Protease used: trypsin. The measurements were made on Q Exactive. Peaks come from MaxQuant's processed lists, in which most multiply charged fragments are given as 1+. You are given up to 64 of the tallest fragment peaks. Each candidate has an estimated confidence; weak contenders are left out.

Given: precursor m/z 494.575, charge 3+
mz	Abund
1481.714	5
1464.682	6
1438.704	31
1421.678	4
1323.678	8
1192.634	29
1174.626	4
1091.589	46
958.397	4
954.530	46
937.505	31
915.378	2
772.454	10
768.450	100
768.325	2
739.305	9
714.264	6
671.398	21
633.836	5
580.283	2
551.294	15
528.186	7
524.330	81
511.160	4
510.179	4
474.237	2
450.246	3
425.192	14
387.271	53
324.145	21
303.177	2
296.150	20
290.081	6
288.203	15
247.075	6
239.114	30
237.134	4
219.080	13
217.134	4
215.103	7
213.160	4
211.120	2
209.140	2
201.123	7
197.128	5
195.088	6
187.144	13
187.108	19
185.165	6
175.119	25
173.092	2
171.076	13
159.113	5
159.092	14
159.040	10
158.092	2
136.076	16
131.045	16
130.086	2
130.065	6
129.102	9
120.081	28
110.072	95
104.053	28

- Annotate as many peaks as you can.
  104.053 = M immonium, 110.072 = H immonium, 120.081 = F immonium, 131.045 = a(1), 158.092 = y(1)-NH3, 159.040 = b(1), 159.092 = W immonium, 175.119 = y(1), 185.165 = internal-VI-CO, 209.140 = internal-HV-CO, 211.120 = internal-TH-CO, 213.160 = internal-VI, 237.134 = internal-HV, 239.114 = internal-TH, 288.203 = y(2), 290.081 = b(2), 296.150 = internal-HW-CO, 324.145 = internal-HW, 387.271 = y(3), 425.192 = internal-THW, 510.179 = b(4)-H2O, 524.330 = y(4), 528.186 = b(4), 671.398 = y(5), 714.264 = b(5), 768.450 = y(6), 937.505 = y(7)-NH3, 954.530 = y(7), 1091.589 = y(8), 1174.626 = y(9)-H2O, 1192.634 = y(9), 1323.678 = y(10), 1481.714 = prec

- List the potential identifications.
  [Carbamyl]-DMTHWPFHVIR
Confidence: 90%

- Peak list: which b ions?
  b1, b2, b4 and b5.

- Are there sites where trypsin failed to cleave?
  There are none.

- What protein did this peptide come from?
  Uncharacterized protein (NEMVEDRAFT_v1g189485, A7SG65), residues 86 to 96.